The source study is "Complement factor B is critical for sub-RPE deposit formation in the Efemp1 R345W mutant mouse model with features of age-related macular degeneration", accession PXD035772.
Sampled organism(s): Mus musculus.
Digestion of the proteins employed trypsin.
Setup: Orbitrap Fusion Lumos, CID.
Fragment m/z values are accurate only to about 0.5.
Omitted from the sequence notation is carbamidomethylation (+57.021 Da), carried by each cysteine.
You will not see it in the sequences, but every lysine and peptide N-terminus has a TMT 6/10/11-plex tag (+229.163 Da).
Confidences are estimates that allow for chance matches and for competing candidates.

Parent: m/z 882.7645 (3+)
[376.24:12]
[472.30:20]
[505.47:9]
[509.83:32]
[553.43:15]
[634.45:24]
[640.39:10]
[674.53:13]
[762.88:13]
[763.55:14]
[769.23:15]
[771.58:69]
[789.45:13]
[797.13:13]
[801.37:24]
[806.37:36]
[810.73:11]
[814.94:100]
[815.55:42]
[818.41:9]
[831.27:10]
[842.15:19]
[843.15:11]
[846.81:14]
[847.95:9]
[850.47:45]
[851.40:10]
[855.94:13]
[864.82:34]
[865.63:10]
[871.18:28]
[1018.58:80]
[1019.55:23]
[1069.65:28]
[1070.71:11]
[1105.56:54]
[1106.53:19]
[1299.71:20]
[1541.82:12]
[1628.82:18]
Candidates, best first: {"ELPAENGETENQSPASEEEK": "near certain"}
Elemental formula: C104[13C]8H178N26[15N]2O45
Calculated monoisotopic mass: 2645.2710 Da
Precursor error: +0.3 ppm
Bond coverage: 11 of 19
Protein match: Non-histone chromosomal protein HMG-14 (Hmgn1, P18608)
Protein positions: 72-91
Organism: Mus musculus
Precursor neutral mass: 2645.272 Da
Peptide ends: one end was not made by the enzyme
Residues whose order the peaks leave open: E1-L2, P3-A4, E5-E8, T9-E10, N11-Q12, P14-A15
Fragment annotation: 376.24 = y1, 505.47 = y2, 634.45 = y3, 763.55 = y4, 850.47 = y5, 1018.58 = y7, 509.83 = y7²⁺, 1105.56 = y8, 553.43 = y8²⁺, 674.53 = y10²⁺, 789.45 = y12²⁺, 472.30 = b2, 640.39 = b4, 1069.65 = b8, 1299.71 = b10, 1541.82 = b12, 771.58 = b12²⁺, 1628.82 = b13, 814.94 = b13²⁺, 851.40 = y5 iso1, 1019.55 = y7 iso1, 1070.71 = b8 iso1, 1106.53 = y8 iso1